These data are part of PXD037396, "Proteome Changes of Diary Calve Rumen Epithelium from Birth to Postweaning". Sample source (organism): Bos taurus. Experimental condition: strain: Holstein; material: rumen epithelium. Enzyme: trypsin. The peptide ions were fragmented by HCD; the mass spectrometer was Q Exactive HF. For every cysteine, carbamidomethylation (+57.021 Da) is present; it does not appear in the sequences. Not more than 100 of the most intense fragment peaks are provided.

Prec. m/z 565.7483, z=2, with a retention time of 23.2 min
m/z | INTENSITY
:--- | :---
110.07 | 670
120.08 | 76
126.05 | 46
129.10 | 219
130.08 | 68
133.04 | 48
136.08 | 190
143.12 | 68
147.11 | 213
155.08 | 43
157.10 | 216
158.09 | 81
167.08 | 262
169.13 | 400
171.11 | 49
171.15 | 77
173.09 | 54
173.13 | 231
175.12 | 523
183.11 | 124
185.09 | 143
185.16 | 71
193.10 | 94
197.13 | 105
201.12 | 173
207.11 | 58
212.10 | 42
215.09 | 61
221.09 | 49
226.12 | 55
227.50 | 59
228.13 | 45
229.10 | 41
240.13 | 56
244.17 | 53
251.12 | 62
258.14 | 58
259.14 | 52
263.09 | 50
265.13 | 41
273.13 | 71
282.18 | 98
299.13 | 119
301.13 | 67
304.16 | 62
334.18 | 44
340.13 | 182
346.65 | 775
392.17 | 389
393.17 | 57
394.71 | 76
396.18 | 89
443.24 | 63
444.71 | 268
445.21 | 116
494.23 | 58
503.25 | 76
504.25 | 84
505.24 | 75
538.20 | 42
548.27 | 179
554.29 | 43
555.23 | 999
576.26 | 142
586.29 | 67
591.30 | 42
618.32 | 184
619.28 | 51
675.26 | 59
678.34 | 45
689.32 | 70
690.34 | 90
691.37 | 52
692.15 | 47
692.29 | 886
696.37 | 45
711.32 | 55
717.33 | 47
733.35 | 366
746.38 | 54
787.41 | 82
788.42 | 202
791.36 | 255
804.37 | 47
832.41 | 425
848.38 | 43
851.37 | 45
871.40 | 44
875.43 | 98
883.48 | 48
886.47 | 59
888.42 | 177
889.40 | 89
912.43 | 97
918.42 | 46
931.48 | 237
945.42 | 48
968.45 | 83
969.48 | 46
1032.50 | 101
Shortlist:
- [-17.0265]-QMPVHYGCR, probability 99%
Error: +2.1 ppm; Bonds covered: 6 of 8; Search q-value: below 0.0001; Protein match: 2-oxoisovalerate dehydrogenase subunit alpha, mitochondrial (BCKDHA, P11178); Organism: Bos taurus; Stretches of unproven order: Q1-M2, G7-C8
Labelled peaks: immonium H (110.07), immonium C(cam) (133.04), immonium Y (136.08), y1-NH3 (158.09), internal PV-CO (169.13), y1 (175.12), internal YG-CO (193.10), internal PV (197.13), a2 (215.09), internal YG (221.09), internal MP (229.10), b3 (340.13), y5^2+ (346.65), y3 (392.17), y6^2+ (396.18), y7^2+ (444.71), y4-NH3 (538.20), a5 (548.27), y4 (555.23), b5 (576.26), y5-NH3 (675.26), y5 (692.29), y6 (791.36), y7-NH3 (871.40), y7 (888.42)
Looks chimeric with: VTVVDINESR, 2+, precursor 566.30. Ions: b2 (201.12), y4 (505.24), y5 (618.32), y6 (733.35), y7 (832.41)